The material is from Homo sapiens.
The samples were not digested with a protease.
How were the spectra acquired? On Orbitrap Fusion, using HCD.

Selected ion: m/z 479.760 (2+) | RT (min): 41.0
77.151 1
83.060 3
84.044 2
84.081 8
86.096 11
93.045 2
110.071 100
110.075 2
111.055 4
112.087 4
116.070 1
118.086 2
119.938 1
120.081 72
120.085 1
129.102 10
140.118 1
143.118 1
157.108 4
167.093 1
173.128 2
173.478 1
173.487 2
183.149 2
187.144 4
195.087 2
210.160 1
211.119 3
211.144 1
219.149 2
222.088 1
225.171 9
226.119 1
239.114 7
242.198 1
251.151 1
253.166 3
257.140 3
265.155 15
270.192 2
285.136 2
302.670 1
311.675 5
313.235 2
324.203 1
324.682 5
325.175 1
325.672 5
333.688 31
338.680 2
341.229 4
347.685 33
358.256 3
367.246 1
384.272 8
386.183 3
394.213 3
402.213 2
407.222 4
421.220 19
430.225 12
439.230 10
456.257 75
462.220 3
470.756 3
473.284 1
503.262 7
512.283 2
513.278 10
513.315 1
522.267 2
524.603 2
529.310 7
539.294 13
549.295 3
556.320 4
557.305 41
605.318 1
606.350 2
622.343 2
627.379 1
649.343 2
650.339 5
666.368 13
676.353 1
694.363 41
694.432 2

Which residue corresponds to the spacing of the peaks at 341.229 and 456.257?
The interval measures 115.028 and matches aspartate (D), residue mass 115.027.

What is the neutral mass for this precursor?
Take the m/z, subtract 1.00728, multiply what remains by 2, and you get 957.505 Da.

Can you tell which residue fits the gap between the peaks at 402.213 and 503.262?
gap=101.049; residue=threonine (T); residue mass=101.048

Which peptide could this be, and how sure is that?
RLADTHFV
Estimated confidence: very strong, 99%

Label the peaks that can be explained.
118.086 y1 | 265.155 y2 | 402.213 y3 | 503.262 y4 | 270.192 b2 | 341.229 b3 | 456.257 b4 | 557.305 b5 | 694.363 b6 | 347.685 b6(2+) | 421.220 b7(2+) | 253.166 b2-NH3 | 324.203 b3-NH3 | 439.230 b4-NH3 | 539.294 b5-H2O | 676.353 b6-H2O | 338.680 b6-H2O(2+) | 242.198 a2 | 313.235 a3 | 529.310 a5 | 666.368 a6 | 470.756 precursor-H2O(2+) | 211.119 int(TH-CO) | 239.114 int(TH) | 257.140 int(HF-CO) | 285.136 int(HF) | 386.183 int(THF) | 86.096 imm(L/I) | 110.071 imm(H) | 112.087 imm(R-NH3) | 120.081 imm(F)

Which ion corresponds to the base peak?
m/z 110.071 represents imm(H), namely the immonium ion of histidine.

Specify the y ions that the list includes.
y1, y2, y3 and y4.

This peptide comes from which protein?
DNA-directed RNA polymerase III subunit RPC3 (POLR3C, Q9BUI4), residues 150 to 157.

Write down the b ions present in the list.
b2, b3, b4, b5, b6 and b7.